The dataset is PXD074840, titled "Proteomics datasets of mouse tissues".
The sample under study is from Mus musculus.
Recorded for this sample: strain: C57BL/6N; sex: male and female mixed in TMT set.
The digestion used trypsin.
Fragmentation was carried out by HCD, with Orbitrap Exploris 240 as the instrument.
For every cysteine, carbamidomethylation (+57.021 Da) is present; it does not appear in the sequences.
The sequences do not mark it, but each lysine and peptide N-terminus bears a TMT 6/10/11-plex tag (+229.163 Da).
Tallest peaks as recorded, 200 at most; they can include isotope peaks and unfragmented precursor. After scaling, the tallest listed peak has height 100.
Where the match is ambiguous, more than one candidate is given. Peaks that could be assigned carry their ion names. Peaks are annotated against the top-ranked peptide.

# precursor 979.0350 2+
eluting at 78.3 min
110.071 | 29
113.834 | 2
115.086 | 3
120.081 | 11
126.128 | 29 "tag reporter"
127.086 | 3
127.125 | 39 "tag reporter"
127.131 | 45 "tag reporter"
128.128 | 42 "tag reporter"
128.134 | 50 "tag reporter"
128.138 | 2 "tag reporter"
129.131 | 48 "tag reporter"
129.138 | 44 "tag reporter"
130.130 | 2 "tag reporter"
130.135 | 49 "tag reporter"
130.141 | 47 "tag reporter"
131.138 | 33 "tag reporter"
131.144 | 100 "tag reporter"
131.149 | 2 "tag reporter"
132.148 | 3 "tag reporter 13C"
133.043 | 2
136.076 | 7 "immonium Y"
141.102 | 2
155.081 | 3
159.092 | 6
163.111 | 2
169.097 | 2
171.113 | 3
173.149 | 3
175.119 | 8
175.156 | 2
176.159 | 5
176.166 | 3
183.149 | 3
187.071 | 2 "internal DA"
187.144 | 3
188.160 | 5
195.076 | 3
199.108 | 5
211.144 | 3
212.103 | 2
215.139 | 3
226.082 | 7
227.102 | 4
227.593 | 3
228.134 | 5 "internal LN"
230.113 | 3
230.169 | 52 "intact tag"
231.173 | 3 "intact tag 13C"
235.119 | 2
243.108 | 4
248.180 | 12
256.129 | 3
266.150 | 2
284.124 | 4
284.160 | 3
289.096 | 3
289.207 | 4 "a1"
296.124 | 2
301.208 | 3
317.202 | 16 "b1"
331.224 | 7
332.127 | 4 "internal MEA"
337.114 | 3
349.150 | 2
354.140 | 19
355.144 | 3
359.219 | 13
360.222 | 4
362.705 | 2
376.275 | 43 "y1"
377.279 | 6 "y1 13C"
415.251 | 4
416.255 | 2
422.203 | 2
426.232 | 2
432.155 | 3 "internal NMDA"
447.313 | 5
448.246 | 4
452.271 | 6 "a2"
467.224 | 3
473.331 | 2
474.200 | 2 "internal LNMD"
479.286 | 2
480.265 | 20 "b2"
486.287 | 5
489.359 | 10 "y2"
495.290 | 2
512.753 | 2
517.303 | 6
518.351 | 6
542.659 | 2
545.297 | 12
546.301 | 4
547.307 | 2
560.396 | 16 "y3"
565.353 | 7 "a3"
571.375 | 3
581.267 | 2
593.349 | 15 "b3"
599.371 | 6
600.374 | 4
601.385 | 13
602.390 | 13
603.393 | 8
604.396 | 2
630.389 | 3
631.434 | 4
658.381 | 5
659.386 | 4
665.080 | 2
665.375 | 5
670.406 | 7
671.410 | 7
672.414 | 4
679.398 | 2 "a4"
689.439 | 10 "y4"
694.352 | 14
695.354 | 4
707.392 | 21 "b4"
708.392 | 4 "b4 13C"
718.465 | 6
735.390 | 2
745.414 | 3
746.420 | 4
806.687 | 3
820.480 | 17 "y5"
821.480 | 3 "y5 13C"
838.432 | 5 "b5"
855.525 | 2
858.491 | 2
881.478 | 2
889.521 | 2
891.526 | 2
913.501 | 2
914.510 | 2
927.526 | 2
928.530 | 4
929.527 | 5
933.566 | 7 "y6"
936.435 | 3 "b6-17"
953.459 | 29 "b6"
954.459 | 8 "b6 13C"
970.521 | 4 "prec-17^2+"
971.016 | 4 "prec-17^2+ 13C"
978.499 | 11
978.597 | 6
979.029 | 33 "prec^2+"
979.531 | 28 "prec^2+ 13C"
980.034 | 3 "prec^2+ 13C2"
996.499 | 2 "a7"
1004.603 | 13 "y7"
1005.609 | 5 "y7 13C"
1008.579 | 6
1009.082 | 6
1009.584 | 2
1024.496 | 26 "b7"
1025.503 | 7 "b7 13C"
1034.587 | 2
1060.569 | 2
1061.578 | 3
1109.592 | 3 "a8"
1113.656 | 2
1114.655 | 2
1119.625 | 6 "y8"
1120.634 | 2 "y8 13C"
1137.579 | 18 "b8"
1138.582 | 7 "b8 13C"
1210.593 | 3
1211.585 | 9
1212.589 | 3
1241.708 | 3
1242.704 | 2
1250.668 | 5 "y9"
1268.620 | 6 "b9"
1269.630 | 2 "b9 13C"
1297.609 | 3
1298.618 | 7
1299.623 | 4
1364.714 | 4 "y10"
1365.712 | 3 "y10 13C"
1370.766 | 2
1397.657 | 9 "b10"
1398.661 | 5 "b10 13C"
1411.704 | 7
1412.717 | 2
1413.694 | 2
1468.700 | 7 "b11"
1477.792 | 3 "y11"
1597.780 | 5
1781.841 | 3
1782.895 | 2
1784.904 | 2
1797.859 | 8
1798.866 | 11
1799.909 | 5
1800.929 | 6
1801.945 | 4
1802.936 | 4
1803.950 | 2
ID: SYLNMDAIMEAIK
Match probability: 99%
Modified residues: only the fixed ones | Formula: C81[13C]8H147N17[15N]2O25S2 | Theoretical neutral mass: 1956.0466 Da | Precursor error: +4.5 ppm | Explained intensity: 65% | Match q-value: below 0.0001 | From protein: Propionyl-CoA carboxylase alpha chain, mitochondrial (Pcca, Q91ZA3) | Position in protein: 116-128 | Species: Mus musculus | Order not shown by the fragments: none